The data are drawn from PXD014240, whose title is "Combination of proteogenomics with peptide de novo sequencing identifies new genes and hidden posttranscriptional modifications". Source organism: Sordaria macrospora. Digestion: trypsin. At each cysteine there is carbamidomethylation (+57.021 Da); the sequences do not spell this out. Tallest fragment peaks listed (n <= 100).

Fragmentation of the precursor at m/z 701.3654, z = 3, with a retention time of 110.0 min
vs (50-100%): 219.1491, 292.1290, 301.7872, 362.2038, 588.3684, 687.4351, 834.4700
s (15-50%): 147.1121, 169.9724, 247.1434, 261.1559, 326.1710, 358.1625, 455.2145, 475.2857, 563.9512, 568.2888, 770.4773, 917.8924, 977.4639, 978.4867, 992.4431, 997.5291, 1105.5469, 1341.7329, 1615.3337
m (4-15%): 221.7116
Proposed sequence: FVYQPLDELYM[+15.9949]VLITNK
Conf.: very strong
Modified residues: oxidation on M11
Chemical formula: C99H152N20O28S
Monoisotopic mass: 2101.0806 Da
Precursor mass error: -2.9 ppm
Share of listed intensity explained: 73%
Bond coverage: 9 of 16
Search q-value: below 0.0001
From protein: Coatomer subunit delta (SMACR_01924, A0A8S8ZHH7)
Protein positions: 56-72
Measured neutral mass: 2101.074 Da
Residues the ladder does not order: F1-V2, Y3-L9
Fragment annotation: 588.3684 is y5, 219.1491 is a2, 362.2038 is y3, 687.4351 is y6, 834.4700 is y7, 292.1290 is internal YQ, 475.2857 is y4, 1105.5469 is b9, 997.5291 is y8, 326.1710 is internal PLD, 247.1434 is b2, 455.2145 is internal PLDE, 770.4773 is y7-CH4SO, 147.1121 is y1, 261.1559 is y2